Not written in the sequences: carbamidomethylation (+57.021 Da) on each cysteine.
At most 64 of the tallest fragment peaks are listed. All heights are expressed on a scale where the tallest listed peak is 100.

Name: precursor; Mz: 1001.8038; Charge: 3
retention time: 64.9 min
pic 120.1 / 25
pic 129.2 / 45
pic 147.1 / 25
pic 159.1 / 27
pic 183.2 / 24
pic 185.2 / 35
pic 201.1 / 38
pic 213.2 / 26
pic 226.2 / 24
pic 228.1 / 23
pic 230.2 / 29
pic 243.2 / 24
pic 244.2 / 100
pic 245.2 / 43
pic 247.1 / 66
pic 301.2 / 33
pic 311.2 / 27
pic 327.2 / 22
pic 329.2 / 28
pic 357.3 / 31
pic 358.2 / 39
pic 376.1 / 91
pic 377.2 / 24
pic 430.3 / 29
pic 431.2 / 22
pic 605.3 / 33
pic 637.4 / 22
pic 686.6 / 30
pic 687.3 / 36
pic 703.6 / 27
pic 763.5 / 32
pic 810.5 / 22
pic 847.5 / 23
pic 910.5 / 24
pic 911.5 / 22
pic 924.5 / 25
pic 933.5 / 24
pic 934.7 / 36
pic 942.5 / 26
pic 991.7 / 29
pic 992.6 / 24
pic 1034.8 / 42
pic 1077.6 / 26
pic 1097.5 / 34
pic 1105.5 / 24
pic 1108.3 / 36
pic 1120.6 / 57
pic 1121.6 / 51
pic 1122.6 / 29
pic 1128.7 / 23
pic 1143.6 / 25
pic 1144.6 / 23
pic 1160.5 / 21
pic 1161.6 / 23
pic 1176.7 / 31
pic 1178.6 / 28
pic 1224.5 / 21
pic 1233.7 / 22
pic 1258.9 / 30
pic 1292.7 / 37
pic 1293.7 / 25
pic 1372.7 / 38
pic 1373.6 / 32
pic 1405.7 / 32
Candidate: MDEINDAFSLFDQEGDGKLDYKDIPK (confidence 99%)
Modified residues: none | Share of listed intensity explained: 32% | Bonds covered: 12 of 25 | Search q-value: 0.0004 | Taxon: Exaiptasia diaphana | Order not fixed by the main ion series: M1-D2, I4-D6, S9-L10, F11-D16, G17-K18, L19-D20, Y21-D23
Annotation: imm(F) at 120.1; y1-H2O+ at 129.2; y1+ at 147.1; y2-H2O+ at 226.2; y2+ at 244.2; b2+ at 247.1; y3+ at 357.3; b3+ at 376.1; b3+ iso1 at 377.2; y6+ at 763.5; y16++ at 934.7; y8+ at 991.7; y18++ at 1034.8; y19++ at 1108.3; y20++ at 1143.6; y10+ at 1176.7

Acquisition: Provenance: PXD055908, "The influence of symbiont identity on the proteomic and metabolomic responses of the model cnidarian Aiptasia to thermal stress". The sample comes from Exaiptasia diaphana. Sample conditions: material: host tissue fraction (symbionts removed). The proteins underwent trypsin digestion. Mass spectrometer Orbitrap Fusion Lumos, fragmentation HCD. MS2 resolution: low (0.5 m/z tolerance).